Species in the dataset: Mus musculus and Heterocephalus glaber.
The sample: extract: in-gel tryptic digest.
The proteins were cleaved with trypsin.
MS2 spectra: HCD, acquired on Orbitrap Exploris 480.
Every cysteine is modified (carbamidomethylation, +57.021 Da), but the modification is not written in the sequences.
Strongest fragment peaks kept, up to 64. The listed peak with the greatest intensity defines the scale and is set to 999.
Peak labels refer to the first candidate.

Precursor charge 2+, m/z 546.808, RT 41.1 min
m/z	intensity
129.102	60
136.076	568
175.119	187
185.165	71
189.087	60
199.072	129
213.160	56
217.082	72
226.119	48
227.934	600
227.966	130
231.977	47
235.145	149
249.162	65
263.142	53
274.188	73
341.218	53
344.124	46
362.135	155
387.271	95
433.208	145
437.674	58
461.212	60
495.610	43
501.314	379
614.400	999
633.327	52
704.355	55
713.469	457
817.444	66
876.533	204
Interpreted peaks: immonium Y at 136.076, y_1 at 175.119, internal VL-CO at 185.165, a_2 at 189.087, b_2-H2O at 199.072, internal VL at 213.160, b_2 at 217.082, internal YV-CO at 235.145, internal YV at 263.142, y_2 at 274.188, internal LNI at 341.218, b_3-H2O at 362.135, y_3 at 387.271, y_4 at 501.314, y_5 at 614.400, y_6 at 713.469, y_7 at 876.533
Best match: ESYVLNIVR [high]
Mods: none | Elemental formula: C49H81N13O15 | Intensity explained: 72% | Backbone bonds with an ion: 7 of 8 | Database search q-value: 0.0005 | Precursor neutral mass: 1091.601 Da | Specificity: one end was not made by the enzyme